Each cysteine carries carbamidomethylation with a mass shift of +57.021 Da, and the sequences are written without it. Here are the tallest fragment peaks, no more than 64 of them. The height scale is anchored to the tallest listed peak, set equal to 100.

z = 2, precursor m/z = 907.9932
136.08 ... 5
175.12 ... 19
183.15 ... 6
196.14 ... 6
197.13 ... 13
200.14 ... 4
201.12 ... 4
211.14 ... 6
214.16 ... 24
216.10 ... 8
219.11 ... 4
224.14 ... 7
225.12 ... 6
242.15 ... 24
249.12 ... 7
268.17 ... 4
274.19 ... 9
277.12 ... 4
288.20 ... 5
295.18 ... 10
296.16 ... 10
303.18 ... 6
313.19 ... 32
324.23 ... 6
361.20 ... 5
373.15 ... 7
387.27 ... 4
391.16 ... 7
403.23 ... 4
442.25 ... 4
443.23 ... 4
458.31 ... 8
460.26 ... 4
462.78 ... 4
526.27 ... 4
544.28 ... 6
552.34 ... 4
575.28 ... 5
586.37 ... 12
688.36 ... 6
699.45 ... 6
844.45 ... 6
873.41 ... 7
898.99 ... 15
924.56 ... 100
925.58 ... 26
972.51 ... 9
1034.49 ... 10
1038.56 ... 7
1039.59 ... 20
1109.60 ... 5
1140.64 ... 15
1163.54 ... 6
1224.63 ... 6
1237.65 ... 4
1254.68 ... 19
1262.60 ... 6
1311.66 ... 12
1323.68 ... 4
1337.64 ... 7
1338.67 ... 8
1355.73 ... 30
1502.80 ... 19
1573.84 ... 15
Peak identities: 175.12 [y1], 274.19 [y2], 387.27 [y3], 458.31 [y4], 586.37 [y5], 699.45 [y6], 924.56 [y8], 462.78 [y8^2], 1039.59 [y9], 1140.64 [y10], 1254.68 [y11], 1355.73 [y12], 1502.80 [y13], 1573.84 [y14], 242.15 [b2], 313.19 [b3], 460.26 [b4], 1237.65 [y11-17], 224.14 [b2-18], 225.12 [b2-17], 295.18 [b3-18], 296.16 [b3-17], 442.25 [b4-18], 443.23 [b4-17], 873.41 [b8-18], 214.16 [a2], 898.99 [precursor-18^2], 216.10 [int. TN], 219.11 [int. AF], 249.12 [int. FT]
Possible peptides:
- QLAFTNTDPQIQALVR	firm
Modified residues: none
Chemical formula: C80H131N23O25
Calculated mass: 1813.9686 Da
Explained intensity: 66%
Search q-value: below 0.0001
From protein: PBS lyase HEAT-like repeat protein (MXAN_1397, Q1DCG9)
Residues: 276-291
Protein's organism: Myxococcus xanthus

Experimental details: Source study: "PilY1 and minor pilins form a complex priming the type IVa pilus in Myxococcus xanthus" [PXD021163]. Taxonomy: Myxococcus xanthus DK 1622. Sample details: strain: DK1622 derivative. Digestion of the proteins employed trypsin. Instrument: Q Exactive.